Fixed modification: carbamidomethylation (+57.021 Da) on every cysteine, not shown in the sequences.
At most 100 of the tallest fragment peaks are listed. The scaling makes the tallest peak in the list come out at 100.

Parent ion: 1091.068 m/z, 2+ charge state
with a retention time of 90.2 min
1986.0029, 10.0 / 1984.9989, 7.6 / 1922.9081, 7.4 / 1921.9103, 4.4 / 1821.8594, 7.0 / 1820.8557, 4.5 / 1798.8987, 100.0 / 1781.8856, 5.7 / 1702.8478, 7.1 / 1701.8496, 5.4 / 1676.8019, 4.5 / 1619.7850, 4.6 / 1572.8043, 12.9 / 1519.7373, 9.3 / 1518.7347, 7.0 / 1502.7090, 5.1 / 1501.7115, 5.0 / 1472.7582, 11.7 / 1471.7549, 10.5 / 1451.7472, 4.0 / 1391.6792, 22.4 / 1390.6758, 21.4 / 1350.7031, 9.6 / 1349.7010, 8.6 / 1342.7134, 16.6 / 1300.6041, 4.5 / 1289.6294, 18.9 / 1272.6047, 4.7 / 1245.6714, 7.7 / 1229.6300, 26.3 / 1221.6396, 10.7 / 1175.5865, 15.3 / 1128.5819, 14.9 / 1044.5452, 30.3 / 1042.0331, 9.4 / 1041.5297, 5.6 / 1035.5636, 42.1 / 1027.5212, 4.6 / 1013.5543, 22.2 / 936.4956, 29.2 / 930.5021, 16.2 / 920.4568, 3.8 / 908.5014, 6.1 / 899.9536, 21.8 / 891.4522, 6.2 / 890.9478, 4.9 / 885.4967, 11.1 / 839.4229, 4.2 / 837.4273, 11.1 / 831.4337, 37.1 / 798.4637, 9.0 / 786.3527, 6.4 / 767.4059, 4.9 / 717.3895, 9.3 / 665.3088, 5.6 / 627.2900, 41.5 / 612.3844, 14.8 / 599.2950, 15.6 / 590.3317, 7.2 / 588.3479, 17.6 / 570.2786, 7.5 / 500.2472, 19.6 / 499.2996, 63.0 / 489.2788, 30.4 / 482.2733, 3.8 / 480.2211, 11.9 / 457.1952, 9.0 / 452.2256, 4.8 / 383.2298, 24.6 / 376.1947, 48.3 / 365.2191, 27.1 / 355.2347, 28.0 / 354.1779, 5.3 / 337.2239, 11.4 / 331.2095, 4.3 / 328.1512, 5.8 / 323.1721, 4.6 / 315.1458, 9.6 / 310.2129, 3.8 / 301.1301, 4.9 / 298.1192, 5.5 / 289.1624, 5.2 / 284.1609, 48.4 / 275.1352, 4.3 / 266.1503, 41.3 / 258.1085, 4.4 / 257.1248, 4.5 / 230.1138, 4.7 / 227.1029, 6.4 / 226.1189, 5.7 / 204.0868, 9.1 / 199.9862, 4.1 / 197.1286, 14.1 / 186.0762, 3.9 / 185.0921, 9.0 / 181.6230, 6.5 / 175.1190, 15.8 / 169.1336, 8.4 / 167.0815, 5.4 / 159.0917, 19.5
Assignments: 175.1190 -> y1+, 331.2095 -> y3+, 499.2996 -> y5+, 612.3844 -> y6+, 798.4637 -> y7+, 885.4967 -> y8+, 1013.5543 -> y9+, 1128.5819 -> y10+, 1229.6300 -> y11+, 1342.7134 -> y12+, 1471.7549 -> y13+, 1572.8043 -> y14+, 1701.8496 -> y15+, 1798.8987 -> y16+, 899.9536 -> y16++, 1984.9989 -> y18+, 1041.5297 -> y19++, 197.1286 -> b2+, 284.1609 -> b3+, 383.2298 -> b4+, 839.4229 -> b8+, 482.2733 -> y5-NH3+, 1781.8856 -> y16-NH3+, 890.9478 -> y16-H2O++, 266.1503 -> b3-H2O+, 365.2191 -> b4-H2O+, 169.1336 -> a2+, 355.2347 -> a4+, 167.0815 -> PS-H2O internal, 185.0921 -> PS internal, 226.1189 -> PAG internal, 227.1029 -> PE internal, 328.1512 -> PET internal, 457.1952 -> PETE internal, 570.2786 -> PETEL internal, 159.0917 -> imm(W), 891.4522 -> y16-H2O++ M+1, 1042.0331 -> y19++ M+1, 1472.7582 -> y13+ M+1, 1702.8478 -> y15+ M+1, 1986.0029 -> y18+ M+1
Peptide matches:
  VPSVPETELTDQSWLPAGVR: very strong, 99%
Elemental formula: C97H153N25O32
Explained intensity: 50%
Observed mass: 2180.121 Da
Probably co-isolated: LNDHFPLVVWQTGSGTQTNMNVNEVISNR, 3+, precursor 1090.87. Ions: 289.1624 -> y2+, 376.1947 -> y3+, 480.2211 -> b4+, 489.2788 -> y4+, 588.3479 -> y5+, 627.2900 -> b5+, 717.3895 -> y6+, 831.4337 -> y7+, 837.4273 -> b7+, 930.5021 -> y8+, 936.4956 -> b8+, 1035.5636 -> b9+, 1044.5452 -> y9+, 1175.5865 -> y10+, 1221.6396 -> b10+, 1289.6294 -> y11+, 1349.7010 -> b11+, 1390.6758 -> y12+, 1518.7347 -> y13+, 1619.7850 -> y14+, 1676.8019 -> y15+, 1820.8557 -> y17+, 1921.9103 -> y18+

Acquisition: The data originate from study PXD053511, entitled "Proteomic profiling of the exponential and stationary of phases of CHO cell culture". The analysed material came from Cricetulus griseus. The sample: strain: CHO-K1GS (non-antibody producing); material: cell pellet; medium: CD FortiCHO with 4 mM L-glutamine; treatment: cycloheximide before harvest; dose: 100 µg/ml for 5 min; time: 96 h (exponential phase). enzyme=trypsin. Which instrument and fragmentation? Orbitrap Eclipse and HCD.